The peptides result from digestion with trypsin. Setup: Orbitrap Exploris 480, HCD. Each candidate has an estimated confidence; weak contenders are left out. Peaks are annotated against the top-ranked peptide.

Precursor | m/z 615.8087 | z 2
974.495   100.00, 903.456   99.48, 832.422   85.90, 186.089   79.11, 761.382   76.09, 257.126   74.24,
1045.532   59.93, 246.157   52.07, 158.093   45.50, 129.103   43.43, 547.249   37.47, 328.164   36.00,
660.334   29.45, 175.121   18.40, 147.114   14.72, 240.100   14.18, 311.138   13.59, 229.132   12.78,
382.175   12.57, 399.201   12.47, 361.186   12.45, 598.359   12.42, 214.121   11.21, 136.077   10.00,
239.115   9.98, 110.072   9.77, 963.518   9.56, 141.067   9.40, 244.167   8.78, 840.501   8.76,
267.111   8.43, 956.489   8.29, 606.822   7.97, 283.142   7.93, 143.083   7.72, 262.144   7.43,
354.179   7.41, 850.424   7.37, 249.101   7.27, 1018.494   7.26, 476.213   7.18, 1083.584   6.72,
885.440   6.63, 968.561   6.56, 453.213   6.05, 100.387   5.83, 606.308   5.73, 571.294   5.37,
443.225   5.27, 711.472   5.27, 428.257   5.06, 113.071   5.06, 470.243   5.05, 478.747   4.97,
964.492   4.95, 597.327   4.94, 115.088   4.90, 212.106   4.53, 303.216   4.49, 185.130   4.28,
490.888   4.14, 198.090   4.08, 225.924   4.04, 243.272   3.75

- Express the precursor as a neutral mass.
  Result 1229.603 Da; calc: (m/z − 1.00728) × 2.

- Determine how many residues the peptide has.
  The peptide has 13 residues.

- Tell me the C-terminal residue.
  R (arginine).

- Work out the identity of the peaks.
  115.09 [internal AA-28], 143.08 [internal AA], 158.09 [a2], 175.12 [y1], 185.13 [internal LA], 186.09 [b2], 214.12 [internal AAA], 229.13 [a3], 239.12 [b3-18], 240.10 [b3-17], 246.16 [y2], 257.13 [b3], 311.14 [b4-17], 328.16 [b4], 361.19 [y3], 382.18 [b5-17], 399.20 [b5], 443.23 [y9-18^2+], 453.21 [b6-17], 470.24 [b6], 476.21 [y4], 478.75 [y10-18^2+], 547.25 [y5], 660.33 [y6], 761.38 [y7], 832.42 [y8], 885.44 [y9-18], 903.46 [y9], 956.49 [y10-18], 974.50 [y10], 1045.53 [y11]

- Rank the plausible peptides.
    NAAAAATLADDAR - almost certain, 99%